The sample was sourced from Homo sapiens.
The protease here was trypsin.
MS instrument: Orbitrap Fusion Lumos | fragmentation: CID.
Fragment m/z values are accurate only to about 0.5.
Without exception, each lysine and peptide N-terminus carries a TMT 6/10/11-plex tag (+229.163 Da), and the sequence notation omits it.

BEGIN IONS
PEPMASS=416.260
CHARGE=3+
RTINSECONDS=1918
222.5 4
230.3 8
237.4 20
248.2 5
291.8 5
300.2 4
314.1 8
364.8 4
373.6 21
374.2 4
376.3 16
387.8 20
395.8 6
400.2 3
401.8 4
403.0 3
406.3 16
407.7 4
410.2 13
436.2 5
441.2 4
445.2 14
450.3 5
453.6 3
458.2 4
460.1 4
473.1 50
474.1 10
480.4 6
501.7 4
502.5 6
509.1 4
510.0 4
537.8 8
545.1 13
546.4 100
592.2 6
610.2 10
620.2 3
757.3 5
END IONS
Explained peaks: y_1 +K at 376.3 | y_2 +P at 473.1 | y_2++ at 237.4 | b_4++ at 314.1 | b_5++ +F at 387.8 | prec-H2O+++ at 410.2 | y_2 iso1 at 474.1
Sequence: RGPSFPK
Estimated confidence: fairly high, 90%
Other contenders: none
Chemical formula: C52[13C]8H97N13[15N]2O13; Theoretical neutral mass: 1245.7599 Da; Matched intensity: 31%; Backbone bonds with an ion: 3 of 6; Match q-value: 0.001; Taxon: Homo sapiens